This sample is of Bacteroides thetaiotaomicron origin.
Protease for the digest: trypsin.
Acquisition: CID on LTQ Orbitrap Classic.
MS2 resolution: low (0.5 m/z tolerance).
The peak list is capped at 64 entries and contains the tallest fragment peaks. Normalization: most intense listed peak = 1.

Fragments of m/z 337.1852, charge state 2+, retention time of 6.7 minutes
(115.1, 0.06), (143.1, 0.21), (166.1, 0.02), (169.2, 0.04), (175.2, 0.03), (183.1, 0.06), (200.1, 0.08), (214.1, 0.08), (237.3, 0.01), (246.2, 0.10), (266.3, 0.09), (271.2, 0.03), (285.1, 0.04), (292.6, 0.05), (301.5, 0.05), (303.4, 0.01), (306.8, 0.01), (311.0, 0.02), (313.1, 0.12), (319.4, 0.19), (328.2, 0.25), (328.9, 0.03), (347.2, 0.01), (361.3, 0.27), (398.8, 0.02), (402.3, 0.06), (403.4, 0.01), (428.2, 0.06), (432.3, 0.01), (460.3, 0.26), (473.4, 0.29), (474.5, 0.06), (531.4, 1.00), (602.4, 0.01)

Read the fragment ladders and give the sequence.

Neutral mass 672.356 Da (precursor m/z 337.1852, 2+).

y ladder (C-terminus first), start = water + proton (19.018):
y1 175.2: +156.2 = R
y2 246.2: +71.0 = A
y3 361.3: +115.1 = D
y4 460.3: +99.0 = V
y5 531.4: +71.1 = A
The last y ion falls 142.0 short of MH+, which corresponds to possibly A + A

b ladder from the N-terminus, baseline proton = 1.007:
b2 143.1: +142.1 = possibly A + A
b3 214.1: +71.0 = A
b4 313.1: +99.0 = V
b5 428.2: +115.1 = D
From: last b ion; to: whole peptide (MH+ - H2O); difference: 227.2 = a gap that could be A + R, or K/Q + V, or L/I + N

Combined: (142.1 Da)AVDAR. These steps give only the mass of each gap.

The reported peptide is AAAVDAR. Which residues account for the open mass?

142.1 = AA (calculated 142.074)
Calculated mass 672.355 Da; observed 672.356 Da.

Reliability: 0.99
Assignments: y1 175.2, y2 246.2, y3 361.3, y4 460.3, y5 531.4, y5++ 266.3, b2 143.1, b3 214.1, b4 313.1, b5 428.2, a2 115.1, a4 285.1, p-H2O++ 328.2